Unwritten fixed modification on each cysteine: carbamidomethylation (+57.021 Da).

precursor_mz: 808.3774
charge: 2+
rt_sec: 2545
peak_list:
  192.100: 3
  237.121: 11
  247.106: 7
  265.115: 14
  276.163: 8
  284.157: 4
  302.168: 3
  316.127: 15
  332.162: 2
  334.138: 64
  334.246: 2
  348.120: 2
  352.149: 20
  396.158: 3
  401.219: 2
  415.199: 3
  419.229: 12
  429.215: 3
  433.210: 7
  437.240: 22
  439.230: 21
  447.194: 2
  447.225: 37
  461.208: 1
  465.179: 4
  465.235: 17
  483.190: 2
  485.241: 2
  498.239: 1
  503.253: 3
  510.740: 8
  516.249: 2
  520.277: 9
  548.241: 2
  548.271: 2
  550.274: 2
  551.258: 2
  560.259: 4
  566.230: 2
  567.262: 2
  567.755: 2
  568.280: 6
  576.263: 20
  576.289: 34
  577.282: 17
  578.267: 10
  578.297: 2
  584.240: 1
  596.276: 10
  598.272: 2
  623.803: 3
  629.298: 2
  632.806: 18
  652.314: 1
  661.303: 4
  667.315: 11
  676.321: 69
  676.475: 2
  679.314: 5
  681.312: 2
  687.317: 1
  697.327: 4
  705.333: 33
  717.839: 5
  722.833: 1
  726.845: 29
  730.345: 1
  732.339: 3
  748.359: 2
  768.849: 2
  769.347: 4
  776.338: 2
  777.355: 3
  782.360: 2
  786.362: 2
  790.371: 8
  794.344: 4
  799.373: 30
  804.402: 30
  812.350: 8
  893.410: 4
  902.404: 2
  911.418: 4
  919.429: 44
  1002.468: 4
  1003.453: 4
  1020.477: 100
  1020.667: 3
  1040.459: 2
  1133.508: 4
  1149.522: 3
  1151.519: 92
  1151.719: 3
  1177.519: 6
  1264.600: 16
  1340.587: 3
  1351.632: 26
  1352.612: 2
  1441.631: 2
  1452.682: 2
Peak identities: 439.23: y(3), 576.29: y(4), 705.33: y(5), 804.40: y(6), 919.43: y(7), 1020.48: y(8), 510.74: y(8)^2+, 1151.52: y(9), 576.26: y(9)^2+, 1264.60: y(10), 632.81: y(10)^2+, 1351.63: y(11), 676.32: y(11)^2+, 1452.68: y(12), 726.85: y(12)^2+, 265.12: b(2), 352.15: b(3), 465.24: b(4), 596.28: b(5), 697.33: b(6), 812.35: b(7), 911.42: b(8), 1040.46: b(9), 1177.52: b(10), 1340.59: b(11), 1441.63: b(12), 687.32: y(5)-H2O, 902.40: y(7)-NH3, 1002.47: y(8)-H2O, 1003.45: y(8)-NH3, 1133.51: y(9)-H2O, 567.26: y(9)-H2O^2+, 623.80: y(10)-H2O^2+, 667.32: y(11)-H2O^2+, 717.84: y(12)-H2O^2+, 247.11: b(2)-H2O, 334.14: b(3)-H2O, 447.23: b(4)-H2O, 578.27: b(5)-H2O, 679.31: b(6)-H2O, 794.34: b(7)-H2O, 893.41: b(8)-H2O, 237.12: a(2), 437.24: a(4), 568.28: a(5), 1149.52: a(10), 799.37: prec-H2O^2+, 332.16: int SIM, 348.12: int MTD, 433.21: int TSIM, 447.19: int MTDV, 461.21: int IMTD
Possible identities:
- YTSIMTDVEHYTR (confident, 99%)
Modifications: none; Elemental formula: C70H106N18O24S; Theoretical neutral mass: 1614.7348 Da; Mass error: +3.4 ppm; Matched intensity: 84%; Bonds covered: 12 of 12

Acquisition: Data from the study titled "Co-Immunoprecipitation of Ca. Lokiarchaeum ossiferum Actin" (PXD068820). Sample source (organism): Candidatus Lokiarchaeum ossiferum. Recorded for this sample: material: formaldehyde-crosslinked cell lysate; treatment: anti-Lokiactin antibody pull-down; extract: immunoprecipitation, on-bead digest. Proteolysis: trypsin. Spectra from timsTOF HT.